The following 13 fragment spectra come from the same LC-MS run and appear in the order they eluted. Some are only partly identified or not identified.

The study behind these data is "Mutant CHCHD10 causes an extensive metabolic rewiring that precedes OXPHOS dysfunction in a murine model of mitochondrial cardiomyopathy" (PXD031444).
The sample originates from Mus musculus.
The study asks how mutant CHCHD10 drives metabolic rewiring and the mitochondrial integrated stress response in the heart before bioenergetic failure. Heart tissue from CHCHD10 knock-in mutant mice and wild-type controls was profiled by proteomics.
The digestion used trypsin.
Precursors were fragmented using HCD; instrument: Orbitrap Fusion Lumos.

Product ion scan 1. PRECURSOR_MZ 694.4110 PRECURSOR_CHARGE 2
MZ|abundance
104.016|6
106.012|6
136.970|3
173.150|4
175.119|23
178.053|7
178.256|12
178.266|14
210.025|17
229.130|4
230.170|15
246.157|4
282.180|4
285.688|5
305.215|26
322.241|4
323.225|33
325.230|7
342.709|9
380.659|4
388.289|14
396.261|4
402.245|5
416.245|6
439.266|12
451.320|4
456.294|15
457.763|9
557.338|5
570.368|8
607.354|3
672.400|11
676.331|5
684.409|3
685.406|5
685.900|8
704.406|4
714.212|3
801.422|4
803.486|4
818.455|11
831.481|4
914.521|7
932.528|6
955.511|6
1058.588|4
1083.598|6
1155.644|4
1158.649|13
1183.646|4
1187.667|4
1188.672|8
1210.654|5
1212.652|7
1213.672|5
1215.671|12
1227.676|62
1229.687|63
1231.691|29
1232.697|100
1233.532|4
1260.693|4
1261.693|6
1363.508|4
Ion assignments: 175.119: y1; 246.157: y2; 456.294: y4; 557.338: y5; 704.406: y6; 818.455: y7; 955.511: y8; 570.368: b2; 684.409: b3; 831.481: b4; 416.245: b4^2; 932.528: b5; 607.354: b8^2; 229.130: y2-NH3; 439.266: y4-NH3; 801.422: y7-NH3; 914.521: b5-H2O; 457.763: b5-H2O^2; 803.486: a4; 685.406: prec-H2O^2; 685.900: prec-NH3^2; 282.180: int. PLA; 305.215: tag ion
Peptide: K[TMTpro]HNFTPLAR (uncertain) or [TMTpro]-KHNFTPLAR (uncertain)
Same sequence; the site is what is uncertain.
Species: Mus musculus

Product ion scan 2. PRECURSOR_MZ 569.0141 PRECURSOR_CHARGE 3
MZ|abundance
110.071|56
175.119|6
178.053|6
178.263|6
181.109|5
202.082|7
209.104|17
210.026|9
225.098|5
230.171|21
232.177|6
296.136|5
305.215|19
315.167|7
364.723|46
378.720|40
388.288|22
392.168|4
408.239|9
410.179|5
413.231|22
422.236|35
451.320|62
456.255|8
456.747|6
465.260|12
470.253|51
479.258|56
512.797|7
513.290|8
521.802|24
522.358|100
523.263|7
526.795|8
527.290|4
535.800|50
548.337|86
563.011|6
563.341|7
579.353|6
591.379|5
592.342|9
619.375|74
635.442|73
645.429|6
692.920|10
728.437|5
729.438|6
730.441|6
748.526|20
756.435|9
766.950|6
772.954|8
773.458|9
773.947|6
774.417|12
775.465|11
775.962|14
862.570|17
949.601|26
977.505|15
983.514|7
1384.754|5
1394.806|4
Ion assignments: 451.320: y1; 522.358: y2; 635.442: y3; 748.526: y4; 862.570: y5; 949.601: y6; 579.353: y8^2; 548.337: b2; 619.375: b3; 756.435: b4; 378.720: b4^2; 422.236: b5^2; 479.258: b6^2; 535.800: b7^2; 592.342: b8^2; 413.231: b5-H2O^2; 470.253: b6-H2O^2; 526.795: b7-H2O^2; 527.290: b7-NH3^2; 591.379: a3; 728.437: a4; 563.011: prec-H2O^3; 563.341: prec-NH3^3; 181.109: int. AH-CO; 202.082: int. SN; 209.104: int. AH; 225.098: int. HS; 296.136: int. AHS; 315.167: int. SNL; 410.179: int. AHSN; 110.071: immonium H; 305.215: tag ion
Peptide: K[TMTpro]DAHSNLLAK[TMTpro] (favoured) or [TMTpro]-KDAHSNLLAK[TMTpro] (outside chance)
Same sequence; the site is what is uncertain.
Species: Mus musculus

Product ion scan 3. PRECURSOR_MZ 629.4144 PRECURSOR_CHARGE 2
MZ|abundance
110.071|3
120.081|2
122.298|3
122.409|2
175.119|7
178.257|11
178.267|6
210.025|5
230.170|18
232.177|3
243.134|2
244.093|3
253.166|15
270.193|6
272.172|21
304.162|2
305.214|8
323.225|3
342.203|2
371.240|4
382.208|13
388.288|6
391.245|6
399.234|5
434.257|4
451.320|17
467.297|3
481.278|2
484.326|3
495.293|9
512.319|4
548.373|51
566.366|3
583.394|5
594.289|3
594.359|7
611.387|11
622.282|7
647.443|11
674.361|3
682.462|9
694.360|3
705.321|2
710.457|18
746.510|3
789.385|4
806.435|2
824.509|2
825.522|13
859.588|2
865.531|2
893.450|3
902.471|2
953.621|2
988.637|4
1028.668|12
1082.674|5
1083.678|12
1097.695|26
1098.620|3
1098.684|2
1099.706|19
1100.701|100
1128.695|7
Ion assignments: 451.320: y1; 548.373: y2; 647.443: y3; 746.510: y4; 859.588: y5; 988.637: y6; 270.193: b2; 399.234: b3; 512.319: b4; 611.387: b5; 710.457: b6; 253.166: b2-NH3; 382.208: b3-NH3; 495.293: b4-NH3; 594.359: b5-NH3; 371.240: a3; 484.326: a4; 583.394: a5; 682.462: a6; 342.203: int. ELV; 305.214: tag ion
Peptide: LRELVVPK[TMTpro] (secure)
Species: Mus musculus
Order not fixed by the main ion series: L1-R2

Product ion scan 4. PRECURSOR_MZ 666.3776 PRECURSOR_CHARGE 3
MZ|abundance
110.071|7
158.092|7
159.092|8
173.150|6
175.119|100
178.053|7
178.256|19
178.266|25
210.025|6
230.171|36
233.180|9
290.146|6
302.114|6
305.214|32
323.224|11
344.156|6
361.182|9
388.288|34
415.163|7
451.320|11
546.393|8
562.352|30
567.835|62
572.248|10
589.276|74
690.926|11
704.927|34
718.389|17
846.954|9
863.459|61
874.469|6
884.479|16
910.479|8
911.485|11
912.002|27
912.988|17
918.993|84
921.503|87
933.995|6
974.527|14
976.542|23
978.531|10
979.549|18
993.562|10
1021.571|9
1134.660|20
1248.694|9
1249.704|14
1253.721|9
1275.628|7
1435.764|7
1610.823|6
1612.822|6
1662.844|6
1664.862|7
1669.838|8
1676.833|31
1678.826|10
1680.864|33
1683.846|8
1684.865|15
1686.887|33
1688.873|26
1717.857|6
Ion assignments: 175.119: y1; 290.146: y2; 361.182: y3; 589.276: y5; 1021.571: y6; 1134.660: y7; 567.835: y7^2; 1435.764: y9; 718.389: y9^2; 562.352: b2; 863.459: b4; 976.542: b5; 704.927: b6^2; 912.002: b10^2; 158.092: y1-NH3; 344.156: y3-NH3; 572.248: y5-NH3; 302.114: int. WD; 415.163: int. PMAD; 546.393: int. LK[TMTpro]; 159.092: immonium W; 305.214: tag ion
Peptide: [TMTpro]-KEWDLK[TMTpro]PMADR (favoured) or K[TMTpro]EWDLK[TMTpro]PMADR (outside chance)
Same sequence; the site is what is uncertain.
Species: Mus musculus

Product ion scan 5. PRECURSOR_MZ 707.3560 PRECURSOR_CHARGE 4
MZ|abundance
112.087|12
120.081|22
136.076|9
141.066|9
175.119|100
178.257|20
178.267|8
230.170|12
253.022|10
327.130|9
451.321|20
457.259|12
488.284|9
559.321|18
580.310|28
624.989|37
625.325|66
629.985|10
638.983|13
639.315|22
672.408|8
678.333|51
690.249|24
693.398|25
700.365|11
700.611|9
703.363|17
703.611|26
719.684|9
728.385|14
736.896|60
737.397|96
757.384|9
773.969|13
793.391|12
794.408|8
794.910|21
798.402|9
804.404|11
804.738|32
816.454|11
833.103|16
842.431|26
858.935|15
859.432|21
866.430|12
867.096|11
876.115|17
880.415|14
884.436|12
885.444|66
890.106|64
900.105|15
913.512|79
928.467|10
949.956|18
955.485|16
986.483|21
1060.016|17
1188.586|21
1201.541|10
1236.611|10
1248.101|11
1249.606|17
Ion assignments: none made
Peptide: unassigned

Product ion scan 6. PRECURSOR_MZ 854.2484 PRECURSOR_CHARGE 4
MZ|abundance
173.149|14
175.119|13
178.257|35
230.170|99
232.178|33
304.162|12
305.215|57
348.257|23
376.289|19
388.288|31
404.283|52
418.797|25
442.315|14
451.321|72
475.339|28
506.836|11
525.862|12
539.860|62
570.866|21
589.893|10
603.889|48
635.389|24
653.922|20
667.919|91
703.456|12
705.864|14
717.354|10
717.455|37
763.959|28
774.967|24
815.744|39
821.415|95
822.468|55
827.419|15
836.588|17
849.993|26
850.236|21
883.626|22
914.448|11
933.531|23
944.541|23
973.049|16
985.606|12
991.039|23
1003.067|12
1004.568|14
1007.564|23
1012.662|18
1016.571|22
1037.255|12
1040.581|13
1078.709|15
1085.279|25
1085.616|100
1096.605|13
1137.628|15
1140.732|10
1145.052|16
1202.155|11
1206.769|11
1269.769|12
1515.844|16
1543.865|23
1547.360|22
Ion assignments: 451.321: y1; 883.626: y2; 442.315: y2^2; 1012.662: y3; 506.836: y3^2; 1140.732: y4; 570.866: y4^2; 1269.769: y5; 635.389: y5^2; 763.959: y8^2; 933.531: y11^2; 991.039: y12^2; 1040.581: y13^2; 404.283: b1; 836.588: b2; 418.797: b2^2; 475.339: b3^2; 1078.709: b4; 539.860: b4^2; 1206.769: b5; 603.889: b5^2; 667.919: b6^2; 717.455: b7^2; 774.967: b8^2; 944.541: b11^2; 973.049: b12^2; 1016.571: b13^2; 1137.628: b15^2; 1007.564: b13-H2O^2; 376.289: a1; 849.993: prec-NH3^4; 305.215: tag ion
Peptide: [TMTpro]-VK[TMTpro]LEQQVDD[Dehydrated]LEGSLEQEK[TMTpro]K[TMTpro] (uncertain) or [TMTpro]-VK[TMTpro]LEQQVDDLE[Dehydrated]GSLEQEK[TMTpro]K[TMTpro] (uncertain)
Same sequence; the site is what is uncertain.

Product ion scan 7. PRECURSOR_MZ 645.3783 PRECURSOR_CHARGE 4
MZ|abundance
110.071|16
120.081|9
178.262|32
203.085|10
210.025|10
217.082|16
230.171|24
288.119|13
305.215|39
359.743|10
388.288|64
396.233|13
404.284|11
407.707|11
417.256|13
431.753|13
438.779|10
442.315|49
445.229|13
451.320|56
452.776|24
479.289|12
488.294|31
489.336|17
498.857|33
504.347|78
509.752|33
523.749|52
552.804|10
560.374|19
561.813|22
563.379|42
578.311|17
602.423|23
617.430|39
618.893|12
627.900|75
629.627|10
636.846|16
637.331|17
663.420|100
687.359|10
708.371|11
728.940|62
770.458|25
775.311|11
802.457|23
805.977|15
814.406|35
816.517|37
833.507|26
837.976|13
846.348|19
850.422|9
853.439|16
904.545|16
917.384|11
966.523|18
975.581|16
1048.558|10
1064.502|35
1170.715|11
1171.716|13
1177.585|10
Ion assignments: 451.320: y1; 442.315: y2^2; 498.857: y3^2; 563.379: y4^2; 627.900: y5^2; 663.420: y6^2; 728.940: y7^2; 802.457: y8^2; 837.976: y9^2; 504.347: b2; 617.430: b3; 359.743: b4^2; 833.507: b5; 417.256: b5^2; 904.545: b6; 452.776: b6^2; 975.581: b7; 488.294: b7^2; 561.813: b8^2; 618.893: y5-H2O^2; 770.458: y8-CH4SO^2; 805.977: y9-CH4SO^2; 479.289: b7-H2O^2; 552.804: b8-H2O^2; 203.085: int. MA; 217.082: int. TD; 288.119: int. TDA; 305.215: tag ion
Peptide: K[TMTpro]AITDAAM[Oxidation]MAEELK[TMTpro]K[TMTpro] (secure)
Order not fixed by the main ion series: K1-A2

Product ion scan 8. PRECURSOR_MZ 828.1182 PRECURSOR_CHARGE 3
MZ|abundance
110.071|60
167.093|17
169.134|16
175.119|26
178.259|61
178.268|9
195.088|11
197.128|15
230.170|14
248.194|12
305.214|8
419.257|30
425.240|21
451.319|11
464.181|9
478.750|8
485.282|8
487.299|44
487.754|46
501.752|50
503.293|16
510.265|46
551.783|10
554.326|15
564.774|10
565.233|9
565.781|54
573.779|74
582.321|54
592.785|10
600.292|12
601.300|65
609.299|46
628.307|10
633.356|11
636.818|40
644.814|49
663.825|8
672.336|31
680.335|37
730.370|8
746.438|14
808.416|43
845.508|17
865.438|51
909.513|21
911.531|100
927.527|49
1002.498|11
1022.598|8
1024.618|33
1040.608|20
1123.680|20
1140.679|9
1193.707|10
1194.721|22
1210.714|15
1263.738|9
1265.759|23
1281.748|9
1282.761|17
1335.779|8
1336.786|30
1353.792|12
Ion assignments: none made
Peptide: no reliable match

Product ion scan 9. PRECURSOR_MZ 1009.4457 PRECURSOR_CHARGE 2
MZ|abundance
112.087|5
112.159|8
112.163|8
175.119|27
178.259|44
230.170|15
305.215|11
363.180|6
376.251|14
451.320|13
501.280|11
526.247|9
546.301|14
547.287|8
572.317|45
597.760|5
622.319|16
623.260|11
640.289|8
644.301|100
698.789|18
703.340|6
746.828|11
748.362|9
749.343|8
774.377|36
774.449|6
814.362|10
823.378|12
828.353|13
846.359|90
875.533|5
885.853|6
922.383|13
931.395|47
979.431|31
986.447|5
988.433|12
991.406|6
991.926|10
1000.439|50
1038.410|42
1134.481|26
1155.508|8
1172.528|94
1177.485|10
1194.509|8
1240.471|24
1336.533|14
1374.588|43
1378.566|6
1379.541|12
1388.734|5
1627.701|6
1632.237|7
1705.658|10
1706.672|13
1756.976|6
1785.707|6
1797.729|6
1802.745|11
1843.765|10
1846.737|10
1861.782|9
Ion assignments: 175.119: y1; 363.180: y3; 526.247: y4; 640.289: y5; 986.447: y8; 1172.528: y9; 1374.588: y11; 376.251: b1; 644.301: b3; 846.359: b5; 1843.765: b13; 623.260: y5-NH3; 1155.508: y9-NH3; 828.353: b5-H2O; 1000.439: prec-H2O^2; 112.087: immonium R-NH3; 305.215: tag ion
Peptide: [TMTpro]-AMDSDWFAQNYMGR with a sodium ion in place of a proton (+21.982 Da) (unlocalised) (probable)
Species: Mus musculus

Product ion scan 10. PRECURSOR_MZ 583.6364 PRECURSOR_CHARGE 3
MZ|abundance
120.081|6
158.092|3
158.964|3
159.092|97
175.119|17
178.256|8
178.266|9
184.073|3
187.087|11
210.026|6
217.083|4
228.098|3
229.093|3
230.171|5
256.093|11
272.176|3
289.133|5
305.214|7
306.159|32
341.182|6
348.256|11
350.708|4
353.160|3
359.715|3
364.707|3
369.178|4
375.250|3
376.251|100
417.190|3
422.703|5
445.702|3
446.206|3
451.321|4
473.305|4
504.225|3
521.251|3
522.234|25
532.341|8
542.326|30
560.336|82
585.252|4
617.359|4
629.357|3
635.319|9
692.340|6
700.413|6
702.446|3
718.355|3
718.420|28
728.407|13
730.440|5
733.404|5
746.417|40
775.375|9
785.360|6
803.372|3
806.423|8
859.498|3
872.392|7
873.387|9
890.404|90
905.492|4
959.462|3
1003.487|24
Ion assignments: 175.119: y1; 306.159: y2; 522.234: y4; 635.319: y5; 692.340: y6; 775.375: y7; 890.404: y8; 445.702: y8^2; 1003.487: y9; 376.251: b1; 473.305: b2; 560.336: b3; 746.417: b4; 859.498: b5; 158.092: y1-NH3; 289.133: y2-NH3; 417.190: y3-H2O; 504.225: y4-H2O; 872.392: y8-H2O; 542.326: b3-H2O; 728.407: b4-H2O; 348.256: a1; 532.341: a3; 718.420: a4; 217.083: int. SE; 256.093: int. DT[Dehydrated]G; 341.182: int. T[Dehydrated]GLS; 369.178: int. IDT[Dehydrated]G; 159.092: immonium W; 305.214: tag ion; 446.206: y8^2 13C
Peptide: [TMTpro]-APSWIDT[Dehydrated]GLSEMR (favoured) or [TMTpro]-APSWID[Dehydrated]TGLSEMR (outside chance)
Same sequence; the site is what is uncertain.
Species: Mus musculus

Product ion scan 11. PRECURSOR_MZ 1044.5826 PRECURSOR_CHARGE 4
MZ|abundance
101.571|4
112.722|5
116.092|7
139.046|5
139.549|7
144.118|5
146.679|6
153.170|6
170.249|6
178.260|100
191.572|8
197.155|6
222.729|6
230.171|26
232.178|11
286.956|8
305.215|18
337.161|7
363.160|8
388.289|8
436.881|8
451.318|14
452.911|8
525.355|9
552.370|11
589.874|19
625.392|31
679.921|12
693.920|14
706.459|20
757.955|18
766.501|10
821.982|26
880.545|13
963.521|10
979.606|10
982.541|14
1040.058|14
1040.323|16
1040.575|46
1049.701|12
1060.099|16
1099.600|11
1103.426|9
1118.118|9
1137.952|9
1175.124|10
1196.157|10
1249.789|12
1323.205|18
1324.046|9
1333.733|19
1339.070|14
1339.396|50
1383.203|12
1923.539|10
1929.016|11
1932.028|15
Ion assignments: 451.318: y1; 552.370: y2; 766.501: y4; 880.545: y5; 979.606: y6; 706.459: y7^2; 1175.124: y15^2; 1049.701: b4; 525.355: b4^2; 589.874: b5^2; 1249.789: b6; 625.392: b6^2; 693.920: b7^2; 757.955: b8^2; 821.982: b9^2; 982.541: b12^2; 1040.058: b13^2; 1196.157: b16^2; 1040.575: y13-NH3^2; 1040.323: prec-NH3^4; 337.161: int. AHQ; 305.215: tag ion
Peptide: [TMTpro]-K[TMTpro]ALQEAHQQALDDLQAEEDK[TMTpro]VNTLTK[TMTpro] with a sodium ion in place of a proton (+21.982 Da) (unlocalised) (probable)

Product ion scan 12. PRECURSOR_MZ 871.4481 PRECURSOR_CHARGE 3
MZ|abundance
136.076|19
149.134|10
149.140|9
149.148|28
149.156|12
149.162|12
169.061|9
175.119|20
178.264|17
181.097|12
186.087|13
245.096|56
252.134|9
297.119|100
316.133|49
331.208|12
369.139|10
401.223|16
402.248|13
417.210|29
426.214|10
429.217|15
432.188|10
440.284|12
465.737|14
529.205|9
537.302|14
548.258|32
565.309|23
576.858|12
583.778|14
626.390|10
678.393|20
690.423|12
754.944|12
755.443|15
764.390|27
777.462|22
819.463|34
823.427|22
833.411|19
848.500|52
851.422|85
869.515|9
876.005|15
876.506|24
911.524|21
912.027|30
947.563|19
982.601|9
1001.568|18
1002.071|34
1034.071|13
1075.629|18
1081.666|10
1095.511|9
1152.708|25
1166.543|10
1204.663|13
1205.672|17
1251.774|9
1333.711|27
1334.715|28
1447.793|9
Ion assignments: 175.119: y1; 331.208: y3; 402.248: y4; 565.309: y5; 678.393: y6; 777.462: y7; 848.500: y8; 947.563: y9; 1075.629: y10; 1204.663: y11; 1333.711: y12; 764.390: b4; 851.422: b5; 1095.511: b7; 1166.543: b8; 833.411: b5-H2O; 823.427: a5; 316.133: int. PM[Oxidation]A; 429.217: int. PM[Oxidation]AI; 136.076: immonium Y; 1205.672: y11 13C; 1334.715: y12 13C
Peptide: [TMTpro]-Q[Ammonia-loss]GQYSPM[Oxidation]AIEEQVAVIYAGVR (outside chance) or [TMTpro]-QGQ[Ammonia-loss]YSPM[Oxidation]AIEEQVAVIYAGVR (outside chance) or [TMTpro]-Q[Ammonia-loss]GQYSP[Oxidation]MAIEEQVAVIYAGVR (outside chance)
Same sequence; the site is what is uncertain.

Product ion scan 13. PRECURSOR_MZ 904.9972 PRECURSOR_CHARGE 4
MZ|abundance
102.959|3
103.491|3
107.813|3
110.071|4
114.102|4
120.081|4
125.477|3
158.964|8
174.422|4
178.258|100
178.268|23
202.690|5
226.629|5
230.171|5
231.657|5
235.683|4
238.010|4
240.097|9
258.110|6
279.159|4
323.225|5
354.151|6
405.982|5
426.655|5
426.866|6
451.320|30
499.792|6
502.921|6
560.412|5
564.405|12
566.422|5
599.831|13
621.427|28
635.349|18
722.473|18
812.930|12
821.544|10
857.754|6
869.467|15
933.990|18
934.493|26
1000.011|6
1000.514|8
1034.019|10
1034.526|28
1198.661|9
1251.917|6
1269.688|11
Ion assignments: 451.320: y1; 564.405: y2; 621.427: y3; 722.473: y4; 821.544: y5; 499.792: b6^2; 1198.661: b8; 599.831: b8^2; 1269.688: b9; 635.349: b9^2; 812.930: b12^2; 869.467: b13^2; 933.990: b14^2; 1034.019: b16-H2O^2; 240.097: int. EQ-H2O; 258.110: int. EQ; 110.071: immonium H; 120.081: immonium F; 934.493: b14^2 13C
Peptide: [TMTpro]-QFAPIHAEAPE[Dehydrated]FIEMSVEQEILVTGIK[TMTpro] (outside chance)